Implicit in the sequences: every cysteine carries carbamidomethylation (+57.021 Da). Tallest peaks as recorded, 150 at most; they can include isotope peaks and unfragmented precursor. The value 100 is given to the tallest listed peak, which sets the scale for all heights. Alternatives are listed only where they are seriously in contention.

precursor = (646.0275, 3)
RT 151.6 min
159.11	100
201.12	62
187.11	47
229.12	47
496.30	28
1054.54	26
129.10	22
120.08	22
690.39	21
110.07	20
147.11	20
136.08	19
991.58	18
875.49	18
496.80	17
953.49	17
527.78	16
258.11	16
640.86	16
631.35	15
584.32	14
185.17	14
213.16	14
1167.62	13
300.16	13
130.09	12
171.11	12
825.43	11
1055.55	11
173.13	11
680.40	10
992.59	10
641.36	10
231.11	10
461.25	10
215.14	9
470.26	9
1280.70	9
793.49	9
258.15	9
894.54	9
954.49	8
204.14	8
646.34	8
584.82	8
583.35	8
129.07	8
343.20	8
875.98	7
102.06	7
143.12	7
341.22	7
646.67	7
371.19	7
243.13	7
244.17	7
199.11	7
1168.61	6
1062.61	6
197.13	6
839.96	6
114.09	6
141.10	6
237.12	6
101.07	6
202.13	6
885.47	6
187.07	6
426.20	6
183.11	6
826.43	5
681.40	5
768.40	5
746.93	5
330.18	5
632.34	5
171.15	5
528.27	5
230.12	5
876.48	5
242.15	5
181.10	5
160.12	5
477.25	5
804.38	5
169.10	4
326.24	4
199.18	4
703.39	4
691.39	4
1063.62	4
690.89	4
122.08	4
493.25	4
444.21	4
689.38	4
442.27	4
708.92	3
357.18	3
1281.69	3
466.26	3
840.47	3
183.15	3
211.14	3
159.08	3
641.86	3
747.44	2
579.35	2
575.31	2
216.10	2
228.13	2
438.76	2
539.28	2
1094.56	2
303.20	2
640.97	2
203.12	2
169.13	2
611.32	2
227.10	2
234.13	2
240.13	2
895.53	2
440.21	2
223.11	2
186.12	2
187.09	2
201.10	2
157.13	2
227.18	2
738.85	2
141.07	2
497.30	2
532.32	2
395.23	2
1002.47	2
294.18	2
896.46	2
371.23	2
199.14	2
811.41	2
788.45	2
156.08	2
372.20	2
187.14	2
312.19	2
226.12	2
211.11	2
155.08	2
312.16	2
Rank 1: SVAGEIVLITGAGHGIGRQT, 99%
Modified residues: none | Formula: C83H142N26O27 | Theoretical neutral mass: 1935.0538 Da | Backbone bonds with an ion: 13 of 19 | Protein: 17-beta-hydroxysteroid dehydrogenase 13 (HSD17B13, Q7Z5P4) | Residues: 33-52 | Order not fixed by the main ion series: S1-V2, G4-E5, G15-I16, G17-T20
Matched peaks: 101.07 -> immonium Q, 102.06 -> y1-H2O, 110.07 -> immonium H, 129.07 -> AG internal, 141.07 -> TG-H2O internal, 143.12 -> VA-CO internal, 159.08 -> TG internal, 159.11 -> a2, 160.12 -> a2 isotope, 169.10 -> b2-H2O, 171.11 -> VA internal, 185.17 -> IV-CO internal, 187.07 -> GE internal, 187.11 -> b2, 187.14 -> IT-CO internal, 197.13 -> IT-H2O internal, 199.18 -> LI-CO internal, 213.16 -> IV internal, 215.14 -> IT internal, 227.18 -> LI internal, 228.13 -> VAG internal, 230.12 -> y2-H2O, 240.13 -> b3-H2O, 243.13 -> EI internal, 258.11 -> AGE internal, 258.15 -> b3, 300.16 -> GEI internal, 326.24 -> IVL internal, 343.20 -> ITGA internal, 357.18 -> VAGE internal, 371.19 -> AGEI internal, 372.20 -> AGEI internal isotope, 426.20 -> b5-H2O, 444.21 -> b5, 461.25 -> y4, 477.25 -> y10++, 527.78 -> y11++, 528.27 -> y11++ isotope, 539.28 -> b6-H2O, 575.31 -> y12-H2O++, 584.32 -> y12++, 584.82 -> y12++ isotope, 631.35 -> y6, 632.34 -> y13-NH3++, 640.86 -> y13++, 641.36 -> y13++ isotope, 641.86 -> y13++ 2nd isotope, 681.40 -> y14-H2O++, 690.39 -> y14++, 690.89 -> y14++ isotope, 691.39 -> y14++ 2nd isotope, 746.93 -> y15++, 747.44 -> y15++ isotope, 768.40 -> y7, 825.43 -> y8, 839.96 -> y17++, 875.49 -> y18++, 875.98 -> y18++ isotope, 876.48 -> y18++ 2nd isotope, 896.46 -> y9, 953.49 -> y10, 954.49 -> y10 isotope, 1054.54 -> y11, 1055.55 -> y11 isotope, 1167.62 -> y12, 1280.70 -> y13

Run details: The sample was obtained from Homo sapiens. Recorded for this sample: method: Q Exactive, LC-MS/MS. Which fragmentation method? HCD.